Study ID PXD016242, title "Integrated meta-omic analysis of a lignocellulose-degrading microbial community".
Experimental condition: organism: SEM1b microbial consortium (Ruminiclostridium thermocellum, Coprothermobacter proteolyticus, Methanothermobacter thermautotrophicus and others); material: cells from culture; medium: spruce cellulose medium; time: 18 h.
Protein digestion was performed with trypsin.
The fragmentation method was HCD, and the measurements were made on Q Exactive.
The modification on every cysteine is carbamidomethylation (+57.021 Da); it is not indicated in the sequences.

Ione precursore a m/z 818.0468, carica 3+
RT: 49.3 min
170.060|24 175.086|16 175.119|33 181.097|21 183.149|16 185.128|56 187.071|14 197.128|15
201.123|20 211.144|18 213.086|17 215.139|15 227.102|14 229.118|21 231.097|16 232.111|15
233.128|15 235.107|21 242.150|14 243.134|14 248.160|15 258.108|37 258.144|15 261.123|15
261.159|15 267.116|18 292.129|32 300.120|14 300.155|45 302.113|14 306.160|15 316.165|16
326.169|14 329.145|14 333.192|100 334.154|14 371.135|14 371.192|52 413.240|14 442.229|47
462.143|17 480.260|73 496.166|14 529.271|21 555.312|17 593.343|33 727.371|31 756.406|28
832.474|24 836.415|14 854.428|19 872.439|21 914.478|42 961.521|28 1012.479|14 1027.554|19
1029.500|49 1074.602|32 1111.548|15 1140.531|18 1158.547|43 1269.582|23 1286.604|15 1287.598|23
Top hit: LAIDAASTEMYQEDGTYLFWK 98%
Elemental formula: C112H162N24O36S; Calculated mass: 2451.1304 Da; Precursor error: -4.8 ppm; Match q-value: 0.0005; Protein's organism: Acetivibrio thermocellus; Measured neutral mass: 2451.119 Da; Order taken from the database: L1-A2, I3-D4, S7-E9, M10-Y11, G15-T16, W20-K21
Fragment annotation: 185.128 [b(2)] | 258.108 [internal-DAA] | 300.155 [internal-AID] | 316.165 [y(2)-NH3] | 333.192 [y(2)] | 371.192 [internal-AIDA] | 413.240 [b(4)] | 480.260 [y(3)] | 555.312 [b(6)] | 593.343 [y(4)] | 756.406 [y(5)] | 854.428 [b(9)-H2O] | 872.439 [b(9)] | 914.478 [y(7)] | 1012.479 [y(8)-NH3] | 1029.500 [y(8)] | 1140.531 [y(9)-H2O] | 1158.547 [y(9)] | 1269.582 [y(10)-NH3] | 1286.604 [y(10)] | 1287.598 [y(10) 13C]